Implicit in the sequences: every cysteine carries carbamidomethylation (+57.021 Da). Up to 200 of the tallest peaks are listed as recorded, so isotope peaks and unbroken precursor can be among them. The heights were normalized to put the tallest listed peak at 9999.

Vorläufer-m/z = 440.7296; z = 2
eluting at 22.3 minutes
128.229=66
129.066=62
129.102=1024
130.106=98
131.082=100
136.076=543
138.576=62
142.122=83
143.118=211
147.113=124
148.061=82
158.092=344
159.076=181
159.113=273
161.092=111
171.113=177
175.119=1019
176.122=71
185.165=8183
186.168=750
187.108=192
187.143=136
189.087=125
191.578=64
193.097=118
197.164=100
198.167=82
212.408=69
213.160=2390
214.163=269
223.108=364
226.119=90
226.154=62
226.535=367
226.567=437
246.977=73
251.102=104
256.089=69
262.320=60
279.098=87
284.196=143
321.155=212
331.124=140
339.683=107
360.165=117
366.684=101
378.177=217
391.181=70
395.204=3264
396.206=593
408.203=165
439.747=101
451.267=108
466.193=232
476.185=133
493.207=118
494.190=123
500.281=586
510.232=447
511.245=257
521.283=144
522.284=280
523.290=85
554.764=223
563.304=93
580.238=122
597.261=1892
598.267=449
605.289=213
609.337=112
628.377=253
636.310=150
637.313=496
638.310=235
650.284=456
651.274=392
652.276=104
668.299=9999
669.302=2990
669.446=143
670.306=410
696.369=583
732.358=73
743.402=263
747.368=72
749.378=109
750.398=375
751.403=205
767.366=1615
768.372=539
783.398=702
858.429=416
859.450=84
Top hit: LVASDGYR 99%
Formula: C38H61N11O13 | Calculated mass: 879.4450 Da | Mass error: -0.4 ppm | Matched intensity: 76% | Protein match: Beta sliding clamp (Ferpe_1608, H9UDS4) | Organism: Fervidobacterium pennivorans | Measured neutral mass: 879.445 Da
Peak identities: 131.082 [int(AS-CO)]; 136.076 [imm. Y]; 143.118 [int(VA-CO)]; 158.092 [y1-NH3]; 159.076 [int(AS)]; 171.113 [int(VA)]; 175.119 [y1]; 176.122 [y1 13C]; 185.165 [a2]; 186.168 [a2 13C]; 213.160 [b2]; 214.163 [b2 13C]; 284.196 [b3]; 321.155 [y2-NH3]; 331.124 [int(ASDG)]; 378.177 [y3-NH3]; 395.204 [y3]; 396.206 [y3 13C]; 493.207 [y4-NH3]; 510.232 [y4]; 580.238 [y5-NH3]; 597.261 [y5]; 598.267 [y5 13C]; 650.284 [y6-H2O]; 651.274 [y6-NH3]; 652.276 [y6-NH3 13C]; 668.299 [y6]; 669.302 [y6 13C]; 670.306 [y6 13C2]; 767.366 [y7]; 768.372 [y7 13C]

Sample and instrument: Origin (species): Fervidobacterium pennivorans DSM 9078. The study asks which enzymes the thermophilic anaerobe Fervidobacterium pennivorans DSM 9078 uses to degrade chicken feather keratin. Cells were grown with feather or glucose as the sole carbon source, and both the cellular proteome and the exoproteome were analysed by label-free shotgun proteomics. Sample details: strain: DSM 9078; genome: CP003260. Proteolysis: trypsin. Instrument for these spectra: Orbitrap Exploris 480.